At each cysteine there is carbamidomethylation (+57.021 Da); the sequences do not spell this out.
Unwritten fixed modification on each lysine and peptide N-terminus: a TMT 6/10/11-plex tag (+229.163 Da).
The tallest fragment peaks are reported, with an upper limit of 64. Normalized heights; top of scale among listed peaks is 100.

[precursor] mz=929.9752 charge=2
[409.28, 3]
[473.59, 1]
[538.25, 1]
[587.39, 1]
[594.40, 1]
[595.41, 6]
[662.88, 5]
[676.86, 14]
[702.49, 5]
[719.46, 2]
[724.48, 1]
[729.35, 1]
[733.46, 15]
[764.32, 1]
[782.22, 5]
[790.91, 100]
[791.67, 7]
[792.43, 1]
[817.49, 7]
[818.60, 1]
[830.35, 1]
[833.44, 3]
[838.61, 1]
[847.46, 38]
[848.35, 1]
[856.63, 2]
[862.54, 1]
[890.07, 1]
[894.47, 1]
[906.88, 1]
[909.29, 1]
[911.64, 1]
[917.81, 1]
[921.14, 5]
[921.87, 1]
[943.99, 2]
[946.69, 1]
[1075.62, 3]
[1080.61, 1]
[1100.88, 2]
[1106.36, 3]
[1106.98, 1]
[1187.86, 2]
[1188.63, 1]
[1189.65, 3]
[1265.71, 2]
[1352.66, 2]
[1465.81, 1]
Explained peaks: 595.41 [b6^2] | 676.86 [b7^2] | 702.49 [b2] | 733.46 [b8^2] | 790.91 [b9^2] | 817.49 [b3] | 818.60 [b3 iso1] | 847.46 [b10^2] | 921.14 [p-18^2] | 1075.62 [b5] | 1189.65 [b6] | 1352.66 [b7] | 1465.81 [b8]
Best hit: KDDEENYLDLF 99%
Modifications: only the fixed ones; Calculated monoisotopic mass: 1857.9402 Da; Error: -2.3 ppm; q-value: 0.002; Protein match: KH domain-containing, RNA-binding, signal transduction-associated protein 1 (Khdrbs1, Q91V33); Position in protein: 139-149; Measured neutral mass: 1857.936 Da; Peptide ends: one end was not made by the enzyme; Order taken from the database: K1-D2

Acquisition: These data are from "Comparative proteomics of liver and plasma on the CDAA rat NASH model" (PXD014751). Derived from Rattus norvegicus. Experimental condition: strain: Han Wistar (RjHan:WI); time: 12 weeks on diet; diet: CDAA and CSAA animals mixed in one TMT plex. Proteolytic enzyme: trypsin. Acquisition details: instrument Orbitrap Fusion Lumos, fragmentation CID. MS2 resolution: low (0.5 m/z tolerance).